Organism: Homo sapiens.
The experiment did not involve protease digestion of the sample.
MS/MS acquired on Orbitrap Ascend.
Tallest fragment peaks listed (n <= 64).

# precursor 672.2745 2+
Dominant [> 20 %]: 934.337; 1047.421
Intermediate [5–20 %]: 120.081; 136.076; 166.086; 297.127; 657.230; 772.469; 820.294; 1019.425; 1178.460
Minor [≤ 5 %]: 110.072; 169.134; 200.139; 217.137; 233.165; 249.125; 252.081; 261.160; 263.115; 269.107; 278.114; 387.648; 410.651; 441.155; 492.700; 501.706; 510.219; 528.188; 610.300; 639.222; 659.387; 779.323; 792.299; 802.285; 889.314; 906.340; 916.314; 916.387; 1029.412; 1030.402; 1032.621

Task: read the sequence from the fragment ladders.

With m/z 672.2745 and charge 2+, the precursor has a neutral mass of 1342.534 Da.

The b series goes from the N-terminus, and its starting value is a proton (1.007):
b2 269.107: +268.100 = a gap, perhaps H + M
b4 441.155: +172.048 = a gap, perhaps D + G
b5 528.188: +87.033 = S
b6 657.230: +129.042 = E
b7 820.294: +163.064 = Y
b8 934.337: +114.043 = N
b9 1047.421: +113.084 = L/I
b10 1178.460: +131.039 = M
The last b ion falls 147.07 short of MH+ minus water, which corresponds to F

What the steps support is <268.100><172.048>SEYNLMF; they leave the rest open. Leu and Ile weigh the same, so both are written L.

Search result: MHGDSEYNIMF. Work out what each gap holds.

- MH: calculated 268.099, observed 268.100
- GD: calculated 172.048, observed 172.048
The peptide's calculated mass is 1342.532 Da.

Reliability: almost certain
Interpreted peaks: 166.09: y1; 297.13: y2; 269.11: b2; 441.16: b4; 528.19: b5; 657.23: b6; 820.29: b7; 410.65: b7++; 934.34: b8; 1047.42: b9; 1178.46: b10; 639.22: b6-H2O; 802.29: b7-H2O; 1029.41: b9-H2O; 1030.40: b9-NH3; 792.30: a7; 906.34: a8; 1019.43: a9; 278.11: internal-YN; 110.07: Imm-H; 120.08: Imm-F; 136.08: Imm-Y